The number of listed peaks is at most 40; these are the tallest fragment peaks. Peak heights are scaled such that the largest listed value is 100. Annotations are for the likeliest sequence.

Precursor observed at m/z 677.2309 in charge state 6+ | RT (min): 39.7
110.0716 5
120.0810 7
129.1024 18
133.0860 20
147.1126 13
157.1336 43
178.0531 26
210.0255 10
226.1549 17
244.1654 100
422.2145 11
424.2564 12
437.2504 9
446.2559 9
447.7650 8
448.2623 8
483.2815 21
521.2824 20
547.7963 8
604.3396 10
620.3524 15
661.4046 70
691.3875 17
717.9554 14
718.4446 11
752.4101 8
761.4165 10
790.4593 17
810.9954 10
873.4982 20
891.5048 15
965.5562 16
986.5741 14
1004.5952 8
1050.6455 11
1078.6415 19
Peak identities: 244.1654 -> y_2; 661.4046 -> y_12^2+; 873.4982 -> b_9-H2O; 521.2824 -> b_5; 129.1024 -> y_1-H2O; 790.4593 -> b_8; 226.1549 -> y_2-H2O; 691.3875 -> b_7; 620.3524 -> b_6; 891.5048 -> b_9; 986.5741 -> y_29^3+; 147.1126 -> y_1; 424.2564 -> int. PPTK; 422.2145 -> b_4; 810.9954 -> y_15^2+; 437.2504 -> b_9-H2O^2+; 446.2559 -> b_9^2+; 1004.5952 -> b_10; 110.0716 -> immonium H
Best match: ANVHVVAVTLPPTKPGKTDTAIGGLSVIPARVPPYLAIPK
Est. probability: 90%
Modified residues: none
Chemical formula: C188H313N49O50
Mass error: -0.9 ppm
Matched intensity: 61%
Bond coverage: 12 of 39
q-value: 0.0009
Residues whose order the peaks leave open: A1-H4, P12-L25, S26-I28, P29-I38

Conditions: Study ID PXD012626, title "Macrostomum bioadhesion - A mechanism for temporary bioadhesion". The sample was taken from Macrostomum lignano. Sample conditions: strain: DV1; material: adhesive footprints. Digestion protease: trypsin. Fragmentation: HCD; instrument: Q Exactive.